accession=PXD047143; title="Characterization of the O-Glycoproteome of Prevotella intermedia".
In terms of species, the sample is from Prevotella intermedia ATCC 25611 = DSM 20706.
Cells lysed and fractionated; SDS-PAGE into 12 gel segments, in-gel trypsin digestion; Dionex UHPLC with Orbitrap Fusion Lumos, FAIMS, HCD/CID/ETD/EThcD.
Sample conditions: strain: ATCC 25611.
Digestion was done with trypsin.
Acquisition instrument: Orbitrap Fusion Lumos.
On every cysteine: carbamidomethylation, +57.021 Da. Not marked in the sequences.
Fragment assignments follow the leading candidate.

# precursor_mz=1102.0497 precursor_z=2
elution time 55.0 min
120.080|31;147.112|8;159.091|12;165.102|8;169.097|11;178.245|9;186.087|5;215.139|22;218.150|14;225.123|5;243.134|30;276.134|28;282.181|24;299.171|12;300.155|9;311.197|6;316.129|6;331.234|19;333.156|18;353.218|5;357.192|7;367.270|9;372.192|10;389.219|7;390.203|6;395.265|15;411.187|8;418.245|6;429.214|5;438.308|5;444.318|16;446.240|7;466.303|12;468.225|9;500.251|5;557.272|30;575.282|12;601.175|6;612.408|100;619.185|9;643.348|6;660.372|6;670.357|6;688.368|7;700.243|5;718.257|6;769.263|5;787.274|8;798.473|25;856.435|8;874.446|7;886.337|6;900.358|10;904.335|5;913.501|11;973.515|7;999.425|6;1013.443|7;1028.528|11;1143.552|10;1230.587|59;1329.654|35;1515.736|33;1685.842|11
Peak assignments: 120.080 -> immonium F; 147.112 -> y(1)+; 159.091 -> immonium W; 169.097 -> PA internal; 186.087 -> QG internal; 215.139 -> a(2)+; 218.150 -> y(2)+; 225.123 -> b(2)-H2O+; 243.134 -> b(2)+; 276.134 -> FQ internal; 282.181 -> PAL internal; 299.171 -> QGL internal; 331.234 -> y(3)+; 333.156 -> FQG internal; 357.192 -> GLW internal; 372.192 -> b(3)-H2O+; 389.219 -> LFQ internal; 390.203 -> b(3)+; 395.265 -> PALL internal; 444.318 -> y(4)+; 446.240 -> LFQG internal; 466.303 -> PALLA internal; 500.251 -> b(4)-H2O+; 557.272 -> b(5)-H2O+; 575.282 -> b(5)+; 612.408 -> y(6)+; 660.372 -> a(6)+; 670.357 -> b(6)-H2O+; 688.368 -> b(6)+; 798.473 -> y(8)+; 856.435 -> b(7)-H2O+; 874.446 -> b(7)+; 913.501 -> y(9)+; 973.515 -> b(8)+; 1028.528 -> y(10)+; 1143.552 -> y(11)+; 1230.587 -> y(12)+; 1329.654 -> y(13)+; 1515.736 -> y(14)+; 1685.842 -> y(16)+
Best match: ELFQGLWVSDDN[Deamidated]GEPALLAK (secure)
Modified residues: deamidation on N12 | Calculated monoisotopic mass: 2202.0845 Da | Intensity explained: 81% | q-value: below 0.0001